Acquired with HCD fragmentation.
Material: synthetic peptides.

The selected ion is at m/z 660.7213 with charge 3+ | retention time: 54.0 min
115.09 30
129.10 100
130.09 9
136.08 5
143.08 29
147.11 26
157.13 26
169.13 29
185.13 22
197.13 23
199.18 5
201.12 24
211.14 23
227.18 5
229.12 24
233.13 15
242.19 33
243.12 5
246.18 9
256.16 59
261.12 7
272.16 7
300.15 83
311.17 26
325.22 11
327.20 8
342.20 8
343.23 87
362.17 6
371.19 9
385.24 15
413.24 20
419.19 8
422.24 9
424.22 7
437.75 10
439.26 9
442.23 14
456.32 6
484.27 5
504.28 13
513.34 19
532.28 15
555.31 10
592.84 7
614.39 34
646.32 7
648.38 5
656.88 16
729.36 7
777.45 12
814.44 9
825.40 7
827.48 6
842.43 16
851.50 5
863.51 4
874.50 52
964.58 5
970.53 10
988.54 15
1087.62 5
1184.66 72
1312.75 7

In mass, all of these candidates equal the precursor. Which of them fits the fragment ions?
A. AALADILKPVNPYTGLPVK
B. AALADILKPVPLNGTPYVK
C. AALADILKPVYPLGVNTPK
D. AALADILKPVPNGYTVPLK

A
A count of matched b and y ions gives 20 for A, 14 for B, 14 for C and 15 for D.

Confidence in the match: almost certain, 99%
Explained peaks:
147.11  y1
246.18  y2
343.23  y3
456.32  y4
513.34  y5
614.39  y6
777.45  y7
874.50  y8
437.75  y8^2+
988.54  y9
1087.62  y10
1184.66  y11
592.84  y11^2+
656.88  y12^2+
827.48  y15^2+
143.08  b2
256.16  b3
327.20  b4
442.23  b5
555.31  b6
129.10  y1-18
130.09  y1-17
325.22  y3-18
970.53  y9-18
424.22  b5-18
115.09  a2
157.13  int(AL-28)
169.13  int(PV-28)
185.13  int(AL)
197.13  int(PV)
199.18  int(IL-28)
201.12  int(DI-28)
211.14  int(LP)
227.18  int(IL)
229.12  int(DI)
233.13  int(PY-28)
242.19  int(LK)
261.12  int(PY)
272.16  int(TGL)
300.15  int(LAD)
311.17  int(PVN)
342.20  int(DIL)
362.17  int(PYT)
371.19  int(ALAD)
413.24  int(LADI)
419.19  int(PYTG)
532.28  int(PYTGL)
136.08  immonium Y